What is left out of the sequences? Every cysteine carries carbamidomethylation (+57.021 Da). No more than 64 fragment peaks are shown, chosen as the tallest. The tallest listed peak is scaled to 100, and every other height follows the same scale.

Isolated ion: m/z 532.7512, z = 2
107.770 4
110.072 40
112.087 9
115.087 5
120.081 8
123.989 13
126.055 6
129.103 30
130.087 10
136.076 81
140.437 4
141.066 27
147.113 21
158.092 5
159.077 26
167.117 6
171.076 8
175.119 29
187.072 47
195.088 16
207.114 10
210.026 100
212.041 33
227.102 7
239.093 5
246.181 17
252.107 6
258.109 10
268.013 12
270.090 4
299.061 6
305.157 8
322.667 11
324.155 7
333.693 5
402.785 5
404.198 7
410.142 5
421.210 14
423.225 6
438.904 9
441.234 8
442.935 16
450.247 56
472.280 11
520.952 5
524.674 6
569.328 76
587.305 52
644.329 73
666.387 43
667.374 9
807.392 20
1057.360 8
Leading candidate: ADAYGHGAFR
Confidence in the match: high
Molecular formula: C47H65N15O14
Calculated monoisotopic mass: 1063.4835 Da
Precursor mass error: +4.0 ppm
Intensity explained: 46%
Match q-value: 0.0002
Protein: Alanine racemase (alr, A0A0B7GU37)
Position in protein: 36-45
Precursor neutral mass: 1063.488 Da
Interpreted peaks: 175.119 (y1); 450.247 (y4); 587.305 (y5); 644.329 (y6); 322.667 (y6^2); 807.392 (y7); 404.198 (y7^2); 187.072 (b2); 258.109 (b3); 158.092 (y1-NH3); 159.077 (a2); 195.088 (int. GH); 252.107 (int. GHG); 110.072 (immonium H); 112.087 (immonium R-NH3); 120.081 (immonium F); 136.076 (immonium Y)

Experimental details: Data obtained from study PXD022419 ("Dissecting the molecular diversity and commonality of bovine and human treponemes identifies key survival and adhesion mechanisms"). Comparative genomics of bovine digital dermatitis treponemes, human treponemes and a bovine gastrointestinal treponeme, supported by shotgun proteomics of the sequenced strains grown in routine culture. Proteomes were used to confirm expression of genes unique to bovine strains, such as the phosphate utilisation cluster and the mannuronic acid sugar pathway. The sample: material: cell pellet. Cleaved with trypsin. Spectrometer: Q Exactive.